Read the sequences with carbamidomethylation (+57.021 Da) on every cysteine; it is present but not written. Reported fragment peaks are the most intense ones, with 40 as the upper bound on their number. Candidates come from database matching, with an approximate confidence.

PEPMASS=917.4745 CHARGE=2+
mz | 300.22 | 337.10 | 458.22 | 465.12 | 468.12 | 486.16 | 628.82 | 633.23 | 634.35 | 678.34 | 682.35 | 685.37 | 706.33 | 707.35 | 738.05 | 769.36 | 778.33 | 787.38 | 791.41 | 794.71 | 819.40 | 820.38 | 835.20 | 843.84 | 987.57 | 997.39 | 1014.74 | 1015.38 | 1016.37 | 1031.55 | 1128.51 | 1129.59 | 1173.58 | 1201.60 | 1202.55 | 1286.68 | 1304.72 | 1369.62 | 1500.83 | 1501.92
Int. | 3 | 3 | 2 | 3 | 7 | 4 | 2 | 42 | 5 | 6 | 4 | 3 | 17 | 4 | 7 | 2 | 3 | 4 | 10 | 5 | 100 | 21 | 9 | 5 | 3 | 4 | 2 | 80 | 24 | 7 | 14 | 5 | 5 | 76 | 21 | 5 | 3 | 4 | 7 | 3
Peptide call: SYRLSVIPDGIPAMSVE 0.99
Modified residues: none | Formula: C81H132N20O26S | Theoretical neutral mass: 1832.9342 Da | Cleavages seen: 6 of 16 | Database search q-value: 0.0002 | Protein: Probable transketolase (SPBC2G5.05, Q9URM2) | Location: 604-620 | Protein's organism: Schizosaccharomyces pombe | Order taken from the database: S1-V6, P8-D9, G10-I11, P12-A13, S15-E17
Fragment assignments: 465.12 is y4, 633.23 is y6 +PA, 1015.38 is y10, 1128.51 is y11 +I, 706.33 is b6, 819.40 is b7 +I, 1031.55 is b9 +PD, 1201.60 is b11 +GI, 1369.62 is b13 +PA, 685.37 is b13++, 1500.83 is b14 +M, 997.39 is y10-H2O, 678.34 is a6, 791.41 is a7, 1173.58 is a11, 835.20 is b16-H2O++ or b16-NH3++, 634.35 is y6 13C, 707.35 is b6 13C, 820.38 is b7 13C, 1016.37 is y10 13C, 1129.59 is y11 13C, 1202.55 is b11 13C, 1501.92 is b14 13C

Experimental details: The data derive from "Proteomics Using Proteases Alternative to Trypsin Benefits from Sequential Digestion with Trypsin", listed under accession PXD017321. Species: Schizosaccharomyces pombe OY26. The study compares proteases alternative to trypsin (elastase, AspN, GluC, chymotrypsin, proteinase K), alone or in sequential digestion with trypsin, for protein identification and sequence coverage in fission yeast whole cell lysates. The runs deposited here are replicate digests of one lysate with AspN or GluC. Conditions of this sample: strain: oy26; material: whole cell lysate; extract: in-gel digest with GluC. Enzymatic digestion was performed using Glu-C. Acquisition: CID on LTQ Orbitrap Elite. Fragment tolerance: 0.5 m/z.